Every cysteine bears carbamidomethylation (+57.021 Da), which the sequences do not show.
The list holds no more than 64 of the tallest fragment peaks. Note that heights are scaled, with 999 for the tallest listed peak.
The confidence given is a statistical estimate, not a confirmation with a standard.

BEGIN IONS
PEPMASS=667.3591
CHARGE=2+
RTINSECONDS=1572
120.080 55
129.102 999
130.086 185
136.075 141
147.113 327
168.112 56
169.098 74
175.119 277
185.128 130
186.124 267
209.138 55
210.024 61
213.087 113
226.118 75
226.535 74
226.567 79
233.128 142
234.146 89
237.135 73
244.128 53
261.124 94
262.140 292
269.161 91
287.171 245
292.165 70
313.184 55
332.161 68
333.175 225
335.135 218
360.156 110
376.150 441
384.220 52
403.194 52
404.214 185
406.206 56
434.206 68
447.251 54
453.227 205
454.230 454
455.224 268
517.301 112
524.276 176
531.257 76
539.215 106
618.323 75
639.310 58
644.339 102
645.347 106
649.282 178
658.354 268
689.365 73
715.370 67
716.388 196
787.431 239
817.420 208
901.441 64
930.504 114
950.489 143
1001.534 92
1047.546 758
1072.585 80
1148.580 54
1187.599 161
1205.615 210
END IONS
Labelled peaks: y1 = 147.113; y2 = 262.140; y3 = 333.175; y4 = 404.214; y5 = 517.301; y7 = 716.388; y8 = 787.431; y9 = 950.489; y10 = 1047.546; y10^2 = 524.276; y12 = 1205.615; b2 = 186.124; b3 = 287.171; b4 = 384.220; b6 = 618.323; b7 = 689.365; b8 = 817.420; b9 = 930.504; b10 = 1001.534; b11 = 1072.585; b12 = 1187.599; y1-H2O = 129.102; y1-NH3 = 130.086; y2-H2O = 244.128; b2-H2O = 168.112; b2-NH3 = 169.098; b3-H2O = 269.161; prec-H2O^2 = 658.354; LA internal = 185.128; PY-CO internal = 233.128; PY internal = 261.124; AQL internal = 313.184; PYA internal = 332.161; YAAQ internal = 434.206; PYAAQ internal = 531.257; PYAAQL internal = 644.339; immonium Y = 136.075
Interpretation: KGTPYAAQLAADK
Match probability: 99%
Modifications: none; Matched intensity: 66%; Bonds covered: 12 of 12; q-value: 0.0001; From protein: Small ribosomal subunit protein uS11 (rpsK, H9UD71); Position in protein: 57-69; Observed mass: 1332.704 Da

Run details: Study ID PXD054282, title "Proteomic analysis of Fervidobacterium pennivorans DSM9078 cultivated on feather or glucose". Organism(s): Fervidobacterium pennivorans DSM 9078. Proteins were subjected to digestion with trypsin. The spectra were recorded on Orbitrap Exploris 480.